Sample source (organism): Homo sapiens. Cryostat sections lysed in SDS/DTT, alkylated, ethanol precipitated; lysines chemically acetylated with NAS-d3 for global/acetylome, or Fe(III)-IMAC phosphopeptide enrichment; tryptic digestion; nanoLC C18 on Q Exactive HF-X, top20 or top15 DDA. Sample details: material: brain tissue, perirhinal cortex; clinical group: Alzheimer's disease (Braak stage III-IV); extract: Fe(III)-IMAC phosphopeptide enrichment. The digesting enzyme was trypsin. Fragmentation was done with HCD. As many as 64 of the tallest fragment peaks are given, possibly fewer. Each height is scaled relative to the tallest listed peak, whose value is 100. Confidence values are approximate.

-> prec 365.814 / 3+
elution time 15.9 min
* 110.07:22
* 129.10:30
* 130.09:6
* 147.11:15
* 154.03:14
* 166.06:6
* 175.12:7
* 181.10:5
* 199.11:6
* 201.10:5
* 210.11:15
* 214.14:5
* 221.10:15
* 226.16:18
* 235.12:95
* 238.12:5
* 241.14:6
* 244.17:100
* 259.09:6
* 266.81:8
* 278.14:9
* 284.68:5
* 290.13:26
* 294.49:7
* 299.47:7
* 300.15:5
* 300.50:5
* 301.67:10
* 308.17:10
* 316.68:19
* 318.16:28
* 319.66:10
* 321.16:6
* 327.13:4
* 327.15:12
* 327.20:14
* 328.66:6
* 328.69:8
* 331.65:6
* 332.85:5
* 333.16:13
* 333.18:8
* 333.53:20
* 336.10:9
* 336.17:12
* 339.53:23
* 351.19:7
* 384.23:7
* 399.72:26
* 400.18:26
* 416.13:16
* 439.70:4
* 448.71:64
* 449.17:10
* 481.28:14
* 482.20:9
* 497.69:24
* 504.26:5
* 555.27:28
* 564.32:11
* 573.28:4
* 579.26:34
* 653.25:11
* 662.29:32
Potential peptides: {"TPHT[+79.9663]PGT[+79.9663]PK": 0.99}
Protein: Microtubule-associated protein 2 (MAP2, P11137) | Position in protein: 1625-1633
Identified fragments:
m/z 147.11: y1
m/z 244.17: y2
m/z 482.20: y4
m/z 579.26: y5
m/z 290.13: y5(2+)
m/z 449.17: y7(2+)
m/z 497.69: y8(2+)
m/z 199.11: b2
m/z 336.17: b3
m/z 259.09: b4(2+)
m/z 129.10: y1-H2O
m/z 130.09: y1-NH3
m/z 226.16: y2-H2O
m/z 327.20: y3-H3PO4
m/z 384.23: y4-H3PO4
m/z 481.28: y5-H3PO4
m/z 241.14: y5-H3PO4(2+)
m/z 662.29: y6-H3PO4
m/z 331.65: y6-H3PO4(2+)
m/z 400.18: y7-H3PO4(2+)
m/z 448.71: y8-H3PO4(2+)
m/z 181.10: b2-H2O
m/z 318.16: b3-H2O
m/z 210.11: b4-H3PO4(2+)
m/z 573.28: b6-H3PO4
m/z 653.25: b6-H2O
m/z 327.13: b6-H2O(2+)
m/z 333.16: precursor-H3PO4(3+)
m/z 235.12: PH internal
m/z 336.10: T[+79.9663]PG internal
m/z 416.13: PHT[+79.9663] internal
m/z 110.07: immonium H